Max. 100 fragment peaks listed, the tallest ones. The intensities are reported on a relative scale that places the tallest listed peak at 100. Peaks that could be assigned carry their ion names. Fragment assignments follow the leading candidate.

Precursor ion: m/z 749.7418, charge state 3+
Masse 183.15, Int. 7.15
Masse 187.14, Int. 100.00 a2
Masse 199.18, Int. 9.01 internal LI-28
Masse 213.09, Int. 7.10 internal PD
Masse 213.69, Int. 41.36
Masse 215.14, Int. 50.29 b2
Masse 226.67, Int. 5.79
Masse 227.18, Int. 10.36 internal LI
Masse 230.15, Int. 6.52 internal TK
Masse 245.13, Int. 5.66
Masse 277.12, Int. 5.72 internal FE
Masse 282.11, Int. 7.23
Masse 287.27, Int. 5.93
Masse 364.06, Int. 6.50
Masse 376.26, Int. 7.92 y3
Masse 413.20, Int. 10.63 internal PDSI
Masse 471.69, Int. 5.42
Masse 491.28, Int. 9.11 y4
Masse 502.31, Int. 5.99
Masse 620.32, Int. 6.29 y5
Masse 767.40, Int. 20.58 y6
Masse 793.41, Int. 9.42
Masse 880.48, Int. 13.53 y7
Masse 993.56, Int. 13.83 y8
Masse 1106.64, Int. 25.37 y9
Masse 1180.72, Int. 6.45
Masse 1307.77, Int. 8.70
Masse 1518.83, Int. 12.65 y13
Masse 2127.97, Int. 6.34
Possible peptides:
1. TLIADNTPDSIILLFEDTKK, very likely
Elemental formula: C101H167N23O34
Theoretical neutral mass: 2246.2046 Da
Error: -0.4 ppm
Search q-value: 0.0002
Termini: one end was not made by the enzyme
Stretches of unproven order: T1-L2, I3-T7, P8-I11, T18-K20

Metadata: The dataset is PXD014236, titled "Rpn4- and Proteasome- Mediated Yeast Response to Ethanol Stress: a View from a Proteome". Sampled organism(s): Saccharomyces cerevisiae. Conditions of this sample: medium: YPD. Enzymatic digestion was performed using trypsin. MS/MS acquired on Q Exactive HF.